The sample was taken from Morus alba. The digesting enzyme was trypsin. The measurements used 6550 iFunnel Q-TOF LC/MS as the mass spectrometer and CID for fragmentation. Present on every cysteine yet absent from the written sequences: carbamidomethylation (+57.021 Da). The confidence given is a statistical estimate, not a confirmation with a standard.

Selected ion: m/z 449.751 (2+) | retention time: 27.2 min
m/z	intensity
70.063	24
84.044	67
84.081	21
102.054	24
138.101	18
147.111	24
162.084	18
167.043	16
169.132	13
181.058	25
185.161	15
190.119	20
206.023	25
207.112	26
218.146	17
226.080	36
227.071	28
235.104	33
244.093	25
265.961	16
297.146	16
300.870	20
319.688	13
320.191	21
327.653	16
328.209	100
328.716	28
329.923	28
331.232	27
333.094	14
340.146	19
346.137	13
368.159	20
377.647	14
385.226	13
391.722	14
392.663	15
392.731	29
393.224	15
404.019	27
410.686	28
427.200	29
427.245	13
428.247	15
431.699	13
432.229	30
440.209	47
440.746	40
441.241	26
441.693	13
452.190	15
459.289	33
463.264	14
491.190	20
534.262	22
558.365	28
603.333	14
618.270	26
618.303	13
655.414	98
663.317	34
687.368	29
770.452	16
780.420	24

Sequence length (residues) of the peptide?
Residues: 8.

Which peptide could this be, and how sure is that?
1. ENPVQLAK	99%

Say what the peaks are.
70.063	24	imm(P)
84.044	67	imm(E-H2O)
84.081	21	imm(K-NH3)
102.054	24	a1
138.101	18	?
147.111	24	y1
162.084	18	?
167.043	16	?
169.132	13	?
181.058	25	?
185.161	15	?
190.119	20	?
206.023	25	?
207.112	26	?
218.146	17	y2
226.080	36	b2-H2O
227.071	28	b2-NH3
235.104	33	?
244.093	25	b2
265.961	16	?
297.146	16	?
300.870	20	?
319.688	13	?
320.191	21	?
327.653	16	?
328.209	100	y6++
328.716	28	?
329.923	28	?
331.232	27	y3
333.094	14	?
340.146	19	?
346.137	13	?
368.159	20	?
377.647	14	?
385.226	13	y7++
391.722	14	?
392.663	15	?
392.731	29	?
393.224	15	?
404.019	27	?
410.686	28	?
427.200	29	?
427.245	13	?
428.247	15	?
431.699	13	?
432.229	30	?
440.209	47	b4
440.746	40	parent-H2O++
441.241	26	parent-NH3++
441.693	13	?
452.190	15	?
459.289	33	y4
463.264	14	?
491.190	20	?
534.262	22	?
558.365	28	y5
603.333	14	?
618.270	26	?
618.303	13	?
655.414	98	y6
663.317	34	?
687.368	29	?
770.452	16	?
780.420	24	?

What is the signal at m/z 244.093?
m/z 244.093, ion b2, the first 2 residues (EN), charge 1+.

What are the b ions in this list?
b2 and b4.

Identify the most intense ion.
The peak at m/z 328.209 belongs to y6++, i.e. the last 6 residues (PVQLAK), charge 2+.

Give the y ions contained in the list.
y1, y2, y3, y4, y5, y6 and y7.